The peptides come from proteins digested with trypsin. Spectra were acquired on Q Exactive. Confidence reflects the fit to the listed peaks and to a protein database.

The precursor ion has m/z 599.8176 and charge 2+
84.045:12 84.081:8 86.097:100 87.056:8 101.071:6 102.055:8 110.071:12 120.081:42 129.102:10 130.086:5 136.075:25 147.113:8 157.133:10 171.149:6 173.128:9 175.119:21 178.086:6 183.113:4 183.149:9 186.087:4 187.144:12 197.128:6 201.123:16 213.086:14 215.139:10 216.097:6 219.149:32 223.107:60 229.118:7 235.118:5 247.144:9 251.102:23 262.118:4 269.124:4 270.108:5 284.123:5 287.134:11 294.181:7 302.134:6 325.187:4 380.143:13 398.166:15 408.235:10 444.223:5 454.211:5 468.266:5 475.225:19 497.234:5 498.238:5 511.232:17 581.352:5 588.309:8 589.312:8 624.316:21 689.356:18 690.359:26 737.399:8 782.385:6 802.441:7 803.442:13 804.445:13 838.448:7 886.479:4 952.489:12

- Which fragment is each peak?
  84.081 (Imm-K-NH3) | 86.097 (Imm-L/I) | 87.056 (Imm-N) | 120.081 (Imm-F) | 129.102 (y1-H2O) | 130.086 (y1-NH3) | 147.113 (y1) | 219.149 (a2) | 247.144 (b2) | 294.181 (y2) | 444.223 (b4-H2O) | 454.211 (y3) | 511.232 (y4) | 624.316 (y5) | 737.399 (y6) | 838.448 (y7) | 952.489 (y8)

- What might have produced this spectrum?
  {"VFNTIIGC[Carbamidomethyl]FK": "confident, 99%"}

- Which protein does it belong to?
  histidine--tRNA ligase (HARS1, A0A671VC14), residues 76 to 85.